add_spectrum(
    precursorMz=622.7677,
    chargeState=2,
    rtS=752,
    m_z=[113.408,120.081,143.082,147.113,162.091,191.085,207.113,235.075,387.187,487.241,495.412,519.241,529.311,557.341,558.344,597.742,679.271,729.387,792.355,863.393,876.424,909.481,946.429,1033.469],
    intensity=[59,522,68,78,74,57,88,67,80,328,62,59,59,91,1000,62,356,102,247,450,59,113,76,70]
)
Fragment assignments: 147.11 y1 | 519.24 y4 | 679.27 y5 | 792.36 y6 | 863.39 y7 | 387.19 y3-NH3 | 946.43 y8-CH4SO | 1033.47 y9-CH4SO | 207.11 a2 | 235.08 SM(+15.99) internal | 120.08 imm(F)
Top candidate: FSM(+15.99)ALC(+57.02)DQEK
How sure: very strong
Modifications: oxidation on M3 and carbamidomethylation on C6 | Calculated monoisotopic mass: 1243.5213 Da | Precursor error: -0.4 ppm | Matched intensity: 50% | Bonds covered: 5 of 9 | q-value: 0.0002 | Taxon: Mus musculus

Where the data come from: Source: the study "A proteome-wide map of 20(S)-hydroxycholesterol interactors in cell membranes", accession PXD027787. This one is from Mus musculus. Proteins were cut into peptides with trypsin. Peptide fragmentation: HCD.